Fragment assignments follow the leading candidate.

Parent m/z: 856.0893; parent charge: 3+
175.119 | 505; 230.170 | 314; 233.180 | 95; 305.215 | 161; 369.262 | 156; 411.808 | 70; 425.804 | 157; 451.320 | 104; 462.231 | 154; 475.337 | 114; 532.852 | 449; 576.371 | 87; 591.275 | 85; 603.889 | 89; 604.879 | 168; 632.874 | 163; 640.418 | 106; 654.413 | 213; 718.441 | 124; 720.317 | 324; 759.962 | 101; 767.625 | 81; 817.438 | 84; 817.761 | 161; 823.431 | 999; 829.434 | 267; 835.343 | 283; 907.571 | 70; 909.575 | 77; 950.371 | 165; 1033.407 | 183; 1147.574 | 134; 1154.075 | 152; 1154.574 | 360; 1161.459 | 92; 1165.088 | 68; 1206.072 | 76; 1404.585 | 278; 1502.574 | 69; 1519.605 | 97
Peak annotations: y1 = 175.12, y4 = 462.23, y5 = 591.28, y6 = 720.32, y7 = 835.34, y8 = 950.37, y13 = 1502.57, b1++ = 369.26, b2++ = 425.80, b3++ = 475.34, b4++ = 532.85, b5++ = 576.37, b6++ = 604.88, b7++ = 654.41, b8++ = 718.44, y9-H3PO4 = 1033.41, y10-H3PO4 = 1161.46, y13-H3PO4 = 1404.59, y14-H3PO4 = 1519.61, b9-H3PO4++ = 759.96, precursor-H3PO4+++ = 823.43, whole tag = 305.22
Best candidate: (+304.21)-K(+304.21)IVDSGVQT(+79.97)DDEETADR
How sure: 99%
Mods: a TMTpro tag on the N-terminus, a TMTpro tag on K1 and phosphorylation on T9
Formula: C91[13C]14H175N24[15N]4O43P
Theoretical neutral mass: 2565.2457 Da
Cleavages seen: 14 of 16
Organism: Mus musculus
Neutral mass: 2565.246 Da
Residues whose order the peaks leave open: T14-D16

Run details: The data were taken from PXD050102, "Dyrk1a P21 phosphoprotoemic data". Taxon: Mus musculus. Sample details: material: whole brain; time: postnatal day 21; extract: phosphopeptide immunoaffinity enrichment. The protease here was trypsin. Mass spectrometer: Orbitrap Fusion. Fragmentation method: HCD.